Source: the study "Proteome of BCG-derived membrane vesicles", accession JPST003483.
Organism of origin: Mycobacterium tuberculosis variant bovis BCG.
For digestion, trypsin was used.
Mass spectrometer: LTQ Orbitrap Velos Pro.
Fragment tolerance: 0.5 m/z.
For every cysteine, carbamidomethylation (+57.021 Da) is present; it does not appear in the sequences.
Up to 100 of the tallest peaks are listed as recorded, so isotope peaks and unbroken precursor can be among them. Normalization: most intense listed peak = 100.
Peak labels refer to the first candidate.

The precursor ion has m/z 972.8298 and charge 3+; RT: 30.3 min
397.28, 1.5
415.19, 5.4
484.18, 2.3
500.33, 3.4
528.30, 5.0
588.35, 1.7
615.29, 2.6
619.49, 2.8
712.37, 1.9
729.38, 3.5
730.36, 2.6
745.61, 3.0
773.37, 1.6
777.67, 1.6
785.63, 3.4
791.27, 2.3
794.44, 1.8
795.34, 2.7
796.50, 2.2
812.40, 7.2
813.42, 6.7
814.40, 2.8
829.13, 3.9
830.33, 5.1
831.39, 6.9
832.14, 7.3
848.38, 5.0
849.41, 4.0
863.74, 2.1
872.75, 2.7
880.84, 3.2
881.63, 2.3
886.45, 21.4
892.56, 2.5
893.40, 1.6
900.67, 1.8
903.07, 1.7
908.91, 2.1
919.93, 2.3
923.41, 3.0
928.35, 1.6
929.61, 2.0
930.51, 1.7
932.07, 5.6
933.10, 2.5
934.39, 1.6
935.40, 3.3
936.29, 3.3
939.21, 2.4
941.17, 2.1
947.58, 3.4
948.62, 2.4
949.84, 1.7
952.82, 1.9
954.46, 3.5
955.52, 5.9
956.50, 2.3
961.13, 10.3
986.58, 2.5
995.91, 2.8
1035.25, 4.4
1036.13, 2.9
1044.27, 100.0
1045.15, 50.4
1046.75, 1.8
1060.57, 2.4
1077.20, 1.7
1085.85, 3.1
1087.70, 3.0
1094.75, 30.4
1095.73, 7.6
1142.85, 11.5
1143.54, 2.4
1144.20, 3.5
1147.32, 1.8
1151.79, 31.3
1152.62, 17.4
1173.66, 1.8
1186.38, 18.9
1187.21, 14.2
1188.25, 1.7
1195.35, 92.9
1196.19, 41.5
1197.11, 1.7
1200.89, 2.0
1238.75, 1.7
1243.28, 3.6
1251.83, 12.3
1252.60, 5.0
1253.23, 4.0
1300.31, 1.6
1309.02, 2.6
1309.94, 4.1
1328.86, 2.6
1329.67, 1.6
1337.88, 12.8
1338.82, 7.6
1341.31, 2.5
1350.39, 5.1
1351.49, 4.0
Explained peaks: 1044.27 is y21^2, 1195.35 is y24^2, 1151.79 is y23^2, 1094.75 is y22^2, 886.45 is y27-H2O^3 or y27-NH3^3, 1186.38 is y24-H2O^2, 1337.88 is y27^2, 1251.83 is y25^2, 1142.85 is y23-H2O^2, 812.40 is b8-H2O, 415.19 is b4, 848.38 is y8, 528.30 is b5, 729.38 is b7, 947.58 is y9, 615.29 is b6, 1060.57 is y10, 948.62 is y9 iso1
Best match: LEGDISNTPQTVATGSATLLVGNKSEDAK [99%]
PTMs: none
Theoretical neutral mass: 2915.4724 Da
Matched intensity: 50%
Backbone bonds with an ion: 9 of 28
Protein match: Lipoprotein LprA (lprA, P9WK55)
Location: 81-109
Organism: Mycobacterium tuberculosis
Observed mass: 2915.468 Da